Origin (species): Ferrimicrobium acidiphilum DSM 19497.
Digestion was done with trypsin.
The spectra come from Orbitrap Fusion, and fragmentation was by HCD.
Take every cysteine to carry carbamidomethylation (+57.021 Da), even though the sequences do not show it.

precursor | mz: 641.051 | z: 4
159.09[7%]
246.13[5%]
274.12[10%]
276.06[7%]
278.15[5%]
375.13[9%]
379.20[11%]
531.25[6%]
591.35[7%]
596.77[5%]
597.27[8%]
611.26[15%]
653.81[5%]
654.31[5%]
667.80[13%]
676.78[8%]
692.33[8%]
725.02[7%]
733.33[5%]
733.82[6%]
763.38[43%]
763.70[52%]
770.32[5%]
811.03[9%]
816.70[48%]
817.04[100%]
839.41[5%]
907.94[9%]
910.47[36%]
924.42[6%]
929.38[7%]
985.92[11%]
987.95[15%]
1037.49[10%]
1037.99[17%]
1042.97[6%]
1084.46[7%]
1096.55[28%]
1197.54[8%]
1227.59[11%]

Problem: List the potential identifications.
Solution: ICDVVCHEIAHMWFGDLVTMK [very strong, 99%]

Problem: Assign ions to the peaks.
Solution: 159.09 is W immonium, 246.13 is a2, 274.12 is b2, 276.06 is int CD, 278.15 is y2, 375.13 is int CDV, 379.20 is y3, 591.35 is y5, 667.80 is b11^2, 725.02 is y18^3, 733.33 is b12^2, 733.82 is b12^2 13C, 816.70 is y20^3, 817.04 is y20^3 13C, 839.41 is y14^2, 907.94 is y15^2, 910.47 is y8, 985.92 is b16^2, 987.95 is y16^2, 1037.49 is y17^2, 1037.99 is y17^2 13C, 1096.55 is y9, 1197.54 is b10, 1227.59 is y10